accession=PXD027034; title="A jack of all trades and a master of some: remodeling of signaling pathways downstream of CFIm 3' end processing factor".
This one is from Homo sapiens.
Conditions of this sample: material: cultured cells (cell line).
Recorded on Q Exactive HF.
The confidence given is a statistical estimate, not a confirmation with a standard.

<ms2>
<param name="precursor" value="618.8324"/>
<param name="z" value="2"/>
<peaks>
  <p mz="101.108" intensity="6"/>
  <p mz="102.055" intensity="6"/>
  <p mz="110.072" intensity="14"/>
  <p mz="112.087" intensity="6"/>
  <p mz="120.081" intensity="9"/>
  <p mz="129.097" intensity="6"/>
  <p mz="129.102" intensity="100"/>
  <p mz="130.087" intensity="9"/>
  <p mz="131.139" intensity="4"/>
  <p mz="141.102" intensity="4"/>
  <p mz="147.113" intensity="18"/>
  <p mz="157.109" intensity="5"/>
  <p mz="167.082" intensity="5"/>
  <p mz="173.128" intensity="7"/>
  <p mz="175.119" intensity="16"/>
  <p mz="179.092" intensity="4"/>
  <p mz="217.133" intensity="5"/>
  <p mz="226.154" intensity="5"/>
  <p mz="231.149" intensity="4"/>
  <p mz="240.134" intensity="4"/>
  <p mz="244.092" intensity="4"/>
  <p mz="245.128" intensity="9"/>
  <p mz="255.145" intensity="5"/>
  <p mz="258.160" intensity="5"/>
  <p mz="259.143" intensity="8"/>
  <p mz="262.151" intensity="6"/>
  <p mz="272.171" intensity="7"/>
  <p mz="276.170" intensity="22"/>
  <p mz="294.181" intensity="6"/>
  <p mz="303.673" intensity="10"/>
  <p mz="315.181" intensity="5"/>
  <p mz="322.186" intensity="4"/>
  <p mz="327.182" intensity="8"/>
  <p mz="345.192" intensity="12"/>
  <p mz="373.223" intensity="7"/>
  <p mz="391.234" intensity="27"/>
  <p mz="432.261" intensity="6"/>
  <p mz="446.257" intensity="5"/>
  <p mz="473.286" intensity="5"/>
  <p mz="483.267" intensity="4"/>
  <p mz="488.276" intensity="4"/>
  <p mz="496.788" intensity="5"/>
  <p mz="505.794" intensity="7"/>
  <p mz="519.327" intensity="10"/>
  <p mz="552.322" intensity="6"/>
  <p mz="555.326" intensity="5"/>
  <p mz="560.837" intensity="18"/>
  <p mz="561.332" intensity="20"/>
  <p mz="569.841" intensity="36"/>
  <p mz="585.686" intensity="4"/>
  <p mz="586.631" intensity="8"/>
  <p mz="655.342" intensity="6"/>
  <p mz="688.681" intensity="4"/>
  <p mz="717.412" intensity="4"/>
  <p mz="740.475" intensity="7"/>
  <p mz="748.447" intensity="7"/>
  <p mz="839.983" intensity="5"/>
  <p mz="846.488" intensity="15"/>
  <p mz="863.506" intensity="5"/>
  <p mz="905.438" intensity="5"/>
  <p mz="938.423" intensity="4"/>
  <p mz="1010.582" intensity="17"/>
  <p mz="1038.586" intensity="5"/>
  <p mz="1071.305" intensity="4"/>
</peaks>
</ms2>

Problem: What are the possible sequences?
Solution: KFS(+79.97)FKKPFK (99%)

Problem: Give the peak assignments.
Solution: 147.11 = y1; 294.18 = y2; 391.23 = y3; 519.33 = y4; 276.17 = b2; 129.10 = y1-H2O; 130.09 = y1-NH3; 373.22 = y3-H2O; 863.51 = y7-H3PO4; 432.26 = y7-H3PO4^2+; 1010.58 = y8-H3PO4; 505.79 = y8-H3PO4^2+; 258.16 = b2-H2O; 259.14 = b2-NH3; 345.19 = b3-H3PO4; 748.45 = b6-H3PO4; 496.79 = b8-H3PO4^2+; 101.11 = a1; 569.84 = precursor-H3PO4^2+; 120.08 = imm(F)